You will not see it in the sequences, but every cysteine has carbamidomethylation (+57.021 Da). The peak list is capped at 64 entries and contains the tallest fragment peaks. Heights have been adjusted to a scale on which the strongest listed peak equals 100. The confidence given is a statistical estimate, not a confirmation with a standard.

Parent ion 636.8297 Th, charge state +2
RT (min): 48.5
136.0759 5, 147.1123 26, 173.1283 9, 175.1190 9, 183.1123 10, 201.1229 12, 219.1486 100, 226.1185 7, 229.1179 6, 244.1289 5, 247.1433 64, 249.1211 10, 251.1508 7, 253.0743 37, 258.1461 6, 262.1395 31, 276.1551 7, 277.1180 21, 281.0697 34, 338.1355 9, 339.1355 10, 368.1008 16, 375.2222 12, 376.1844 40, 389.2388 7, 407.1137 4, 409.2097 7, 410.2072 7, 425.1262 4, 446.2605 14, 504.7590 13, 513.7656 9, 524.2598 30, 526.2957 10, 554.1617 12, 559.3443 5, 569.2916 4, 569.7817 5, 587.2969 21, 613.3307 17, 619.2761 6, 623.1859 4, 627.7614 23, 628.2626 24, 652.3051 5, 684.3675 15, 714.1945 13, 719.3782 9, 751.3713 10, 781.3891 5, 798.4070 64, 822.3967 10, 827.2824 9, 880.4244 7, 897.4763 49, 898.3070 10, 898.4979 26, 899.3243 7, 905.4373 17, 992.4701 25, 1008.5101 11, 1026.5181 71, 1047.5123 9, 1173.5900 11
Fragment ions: y1 +K = 147.1123, y2 +E = 276.1551, y3 +L = 389.2388, y4 +H = 526.2957, y5 +S = 613.3307, y6 +A = 684.3675, y7 +N = 798.4070, y8 +V = 897.4763, y9 +E = 1026.5181, y9++ = 513.7656, y10 +F = 1173.5900, y10++ = 587.2969, b2 +VF = 247.1433, b3 +E = 376.1844, y2-H2O = 258.1461, y7-NH3 = 781.3891, y9-H2O = 1008.5101, y9-H2O++ = 504.7590, a2 = 219.1486, internal EV-CO = 201.1229, internal EV = 229.1179, internal FE-CO = 249.1211, internal HL = 251.1508, internal FE = 277.1180
First choice: VFEVNASHLEK (prob. 0.99)
PTMs: none
Formula: C57H89N15O18
Calculated mass: 1271.6510 Da
Precursor error: -4.8 ppm
Matched intensity: 54%
Bond coverage: 10 of 10
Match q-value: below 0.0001
Measured neutral mass: 1271.645 Da
Residues whose order the peaks leave open: none

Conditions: Species of origin: Cricetulus griseus. Conditions of this sample: strain: CHO-K1 (monoclonal antibody producing); material: cells; medium: SFM-II; treatment: temperature shift to 31 °C. Protease for the digest: trypsin. The spectra come from Orbitrap Eclipse, and fragmentation was by HCD.